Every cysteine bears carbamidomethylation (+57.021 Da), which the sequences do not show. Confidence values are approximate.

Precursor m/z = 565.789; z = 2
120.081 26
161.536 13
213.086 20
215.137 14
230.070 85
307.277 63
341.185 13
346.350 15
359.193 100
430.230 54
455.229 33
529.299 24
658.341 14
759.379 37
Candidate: [Gln->pyro-Glu]-QFLTEVAPDK (prob. 99%)
Mods: cyclisation to pyroglutamate on the N-terminus
Molecular formula: C52H79N11O17
Explained intensity: 55%
Matched peaks: Imm-F 120.081, internal-PD 213.086, y3-H2O 341.185, y3 359.193, y4 430.230, b4-H2O 455.229, y5 529.299, y6 658.341

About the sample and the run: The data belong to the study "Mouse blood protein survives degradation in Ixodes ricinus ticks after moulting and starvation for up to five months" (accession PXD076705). Source species: Ixodes ricinus. Experimental condition: material: whole tick protein extract (pooled ticks). Proteolysis was carried out with trypsin. The spectra come from Q Exactive HF, and fragmentation was by HCD.